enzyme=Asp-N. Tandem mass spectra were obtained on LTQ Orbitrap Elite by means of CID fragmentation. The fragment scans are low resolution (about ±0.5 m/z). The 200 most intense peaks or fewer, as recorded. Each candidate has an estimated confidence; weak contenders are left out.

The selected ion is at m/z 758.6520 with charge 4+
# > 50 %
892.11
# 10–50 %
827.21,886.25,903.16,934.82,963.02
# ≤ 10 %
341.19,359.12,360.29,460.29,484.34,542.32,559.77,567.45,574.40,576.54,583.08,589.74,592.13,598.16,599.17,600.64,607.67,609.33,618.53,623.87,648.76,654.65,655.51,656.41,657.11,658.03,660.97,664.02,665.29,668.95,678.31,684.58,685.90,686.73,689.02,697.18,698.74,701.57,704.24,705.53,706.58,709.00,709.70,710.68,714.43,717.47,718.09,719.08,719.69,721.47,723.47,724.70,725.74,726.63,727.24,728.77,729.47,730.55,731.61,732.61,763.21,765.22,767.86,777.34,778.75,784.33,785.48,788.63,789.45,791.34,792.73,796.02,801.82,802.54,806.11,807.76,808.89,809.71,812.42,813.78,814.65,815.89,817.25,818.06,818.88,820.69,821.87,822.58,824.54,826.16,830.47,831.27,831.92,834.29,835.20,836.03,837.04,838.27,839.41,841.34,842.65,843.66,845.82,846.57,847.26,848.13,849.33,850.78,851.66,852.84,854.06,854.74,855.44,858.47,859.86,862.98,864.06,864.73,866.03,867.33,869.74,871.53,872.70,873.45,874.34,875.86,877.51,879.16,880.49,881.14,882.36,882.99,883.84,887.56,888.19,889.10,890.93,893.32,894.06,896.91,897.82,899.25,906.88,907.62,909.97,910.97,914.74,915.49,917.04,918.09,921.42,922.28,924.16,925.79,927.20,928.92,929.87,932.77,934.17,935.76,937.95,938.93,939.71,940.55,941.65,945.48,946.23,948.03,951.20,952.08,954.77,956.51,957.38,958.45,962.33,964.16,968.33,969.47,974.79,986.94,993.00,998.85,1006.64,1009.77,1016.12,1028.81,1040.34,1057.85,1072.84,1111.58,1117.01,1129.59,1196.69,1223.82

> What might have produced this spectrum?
{"DISTTGRVKELLGQGIQAPKFGQFTPDQ": "confident"}

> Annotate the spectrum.
359.12 -> y3 | 360.29 -> y3 isotope | 830.47 -> b8 | 858.47 -> b24^3 | 892.11 -> b25^3 | 899.25 -> b17^2 | 934.82 -> b18^2

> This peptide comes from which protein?
Eukaryotic translation initiation factor 3 subunit C (nip1, O14164), residues 643 to 670.

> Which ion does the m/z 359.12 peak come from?
m/z 359.12: y3, the last 3 residues (PDQ), charge 1+.